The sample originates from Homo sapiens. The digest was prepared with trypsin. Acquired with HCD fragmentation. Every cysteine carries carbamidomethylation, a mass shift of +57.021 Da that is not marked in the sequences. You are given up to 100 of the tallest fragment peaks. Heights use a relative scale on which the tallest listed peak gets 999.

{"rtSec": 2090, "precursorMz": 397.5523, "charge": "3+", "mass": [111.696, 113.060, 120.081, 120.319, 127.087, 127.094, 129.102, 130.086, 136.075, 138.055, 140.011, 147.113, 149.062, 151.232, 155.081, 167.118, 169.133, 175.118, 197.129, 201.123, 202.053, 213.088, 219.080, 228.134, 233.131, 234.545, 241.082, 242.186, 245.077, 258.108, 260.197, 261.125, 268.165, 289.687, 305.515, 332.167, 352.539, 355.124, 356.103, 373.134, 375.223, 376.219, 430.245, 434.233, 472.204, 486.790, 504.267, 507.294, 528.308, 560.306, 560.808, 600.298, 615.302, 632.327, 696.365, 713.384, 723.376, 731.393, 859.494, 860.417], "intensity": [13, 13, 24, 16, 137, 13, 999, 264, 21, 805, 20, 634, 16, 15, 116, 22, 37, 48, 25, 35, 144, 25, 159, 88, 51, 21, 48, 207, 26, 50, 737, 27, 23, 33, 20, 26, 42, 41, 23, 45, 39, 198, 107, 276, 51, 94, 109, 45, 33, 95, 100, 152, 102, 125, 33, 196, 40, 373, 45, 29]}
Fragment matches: 147.113 = y1, 260.197 = y2, 375.223 = y3, 504.267 = y4, 632.327 = y5, 731.393 = y6, 859.494 = y7, 430.245 = y7^2+, 486.790 = y8^2+, 560.306 = y9^2+, 219.080 = b2, 332.167 = b3, 129.102 = y1-18, 130.086 = y1-17, 242.186 = y2-18, 615.302 = y5-17, 713.384 = y6-18, 528.308 = y9-64^2+, 155.081 = b2-64, 268.165 = b3-64, 376.219 = precursor-64^3+, 228.134 = internal-VQ, 233.131 = internal-M[Oxidation]L-28, 245.077 = internal-ED, 258.108 = internal-QE, 261.125 = internal-M[Oxidation]L, 355.124 = internal-QED-18, 373.134 = internal-QED, 472.204 = internal-VQED, 560.808 = y9^2+ iso1
Putative peptide: AM[Oxidation]LKVQEDIK
Posterior probability: 99%
Also possible: none
Molecular formula: C51H91N13O17S; Error: -2.2 ppm; Intensity explained: 70%; Protein's organism: Homo sapiens; Neutral mass: 1189.635 Da; Order taken from the database: none